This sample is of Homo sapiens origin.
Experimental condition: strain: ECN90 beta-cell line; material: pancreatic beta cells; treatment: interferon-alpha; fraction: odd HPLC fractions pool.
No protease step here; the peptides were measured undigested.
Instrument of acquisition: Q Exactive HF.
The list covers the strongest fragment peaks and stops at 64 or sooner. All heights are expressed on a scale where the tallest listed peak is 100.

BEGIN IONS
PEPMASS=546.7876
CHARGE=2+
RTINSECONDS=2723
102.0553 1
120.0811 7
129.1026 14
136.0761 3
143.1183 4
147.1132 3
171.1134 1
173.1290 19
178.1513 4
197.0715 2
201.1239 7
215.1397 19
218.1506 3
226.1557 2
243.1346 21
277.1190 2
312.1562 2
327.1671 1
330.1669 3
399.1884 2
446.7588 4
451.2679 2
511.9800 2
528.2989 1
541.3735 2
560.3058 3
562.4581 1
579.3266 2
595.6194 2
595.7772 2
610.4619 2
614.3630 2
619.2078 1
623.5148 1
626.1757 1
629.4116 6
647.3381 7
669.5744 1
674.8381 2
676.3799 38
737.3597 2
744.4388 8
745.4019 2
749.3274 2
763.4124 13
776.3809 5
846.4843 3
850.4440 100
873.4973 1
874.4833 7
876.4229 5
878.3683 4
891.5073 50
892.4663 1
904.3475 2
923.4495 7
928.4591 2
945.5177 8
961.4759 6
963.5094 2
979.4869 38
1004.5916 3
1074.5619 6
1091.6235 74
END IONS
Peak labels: {"y3 +YRL": 451.2679, "y4 +Q": 579.3266, "y5 +P": 676.3799, "y6 +S": 763.4124, "y7 +S": 850.4440, "y8 +E": 979.4869, "b2 +IE": 243.1346, "b3 +S": 330.1669, "b8": 961.4759, "y6-18": 745.4019, "b3-18": 312.1562, "b4-18": 399.1884, "a2": 215.1397, "E immonium": 102.0553, "Y immonium": 136.0761}
Candidate sequences:
- IESSPQYRL [high, 99%]
Modified residues: none
Monoisotopic mass: 1091.5611 Da
Bonds covered: 7 of 8
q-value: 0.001
Apparently also in the isolation window: SIFDGRVVAK, 2+, precursor 546.31. Ions: y1 147.1132, b2 201.1239, y2 218.1506, y6 629.4116, y7 744.4388, b8 874.4833, y8 891.5073, b9 945.5177, y9 1004.5916